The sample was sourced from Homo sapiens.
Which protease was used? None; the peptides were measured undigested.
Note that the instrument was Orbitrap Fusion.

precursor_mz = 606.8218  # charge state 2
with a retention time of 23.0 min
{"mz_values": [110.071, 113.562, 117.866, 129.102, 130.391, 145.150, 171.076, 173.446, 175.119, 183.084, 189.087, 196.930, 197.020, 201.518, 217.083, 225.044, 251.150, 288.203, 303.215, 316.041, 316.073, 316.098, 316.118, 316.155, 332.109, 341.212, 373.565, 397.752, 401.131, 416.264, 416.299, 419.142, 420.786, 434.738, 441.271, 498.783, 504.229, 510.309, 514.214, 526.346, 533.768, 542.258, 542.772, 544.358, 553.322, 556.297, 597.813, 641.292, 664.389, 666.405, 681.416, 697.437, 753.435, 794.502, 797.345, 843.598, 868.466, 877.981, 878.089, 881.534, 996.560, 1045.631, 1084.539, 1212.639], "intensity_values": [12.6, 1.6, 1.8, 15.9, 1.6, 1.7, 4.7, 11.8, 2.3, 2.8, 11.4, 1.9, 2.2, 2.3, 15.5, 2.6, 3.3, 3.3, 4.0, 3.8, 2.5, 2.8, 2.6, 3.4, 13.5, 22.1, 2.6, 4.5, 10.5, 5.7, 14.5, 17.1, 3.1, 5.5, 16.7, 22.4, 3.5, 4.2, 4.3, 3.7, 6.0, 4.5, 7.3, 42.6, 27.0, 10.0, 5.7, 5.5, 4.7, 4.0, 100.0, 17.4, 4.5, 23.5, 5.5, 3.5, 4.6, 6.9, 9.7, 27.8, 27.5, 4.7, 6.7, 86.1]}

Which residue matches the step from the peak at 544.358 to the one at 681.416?
Gap: 137.058 | Match: histidine (H) | Residue mass: 137.059

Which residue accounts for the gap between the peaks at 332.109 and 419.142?
A difference of 87.033 is observed; it matches serine (S), residue mass 87.032.

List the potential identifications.
TDDSLHQLRK
Certainty: very high

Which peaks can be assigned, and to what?
110.071 imm. H, 129.102 y1-H2O, 189.087 a2, 217.083 b2, 251.150 internal LH, 303.215 y2, 332.109 b3, 341.212 y5++, 397.752 y6++, 401.131 b4-H2O, 416.299 y3, 419.142 b4, 441.271 y7++, 498.783 y8++, 514.214 b5-H2O, 526.346 y4-H2O, 533.768 b9++, 544.358 y4, 556.297 y9++, 597.813 precursor-H2O++, 664.389 y5-NH3, 681.416 y5, 794.502 y6, 797.345 b7, 881.534 y7, 996.560 y8, 1212.639 precursor

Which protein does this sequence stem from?
Squalene monooxygenase (SQLE, Q14534), residues 480 to 489.

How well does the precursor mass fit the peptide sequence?
The calculated value is m/z 606.8202, and the resulting error is +2.6 ppm.

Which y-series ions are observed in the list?
y2, y3, y4, y5, y6, y7, y8 and y9.

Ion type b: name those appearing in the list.
b2, b3, b4, b7 and b9.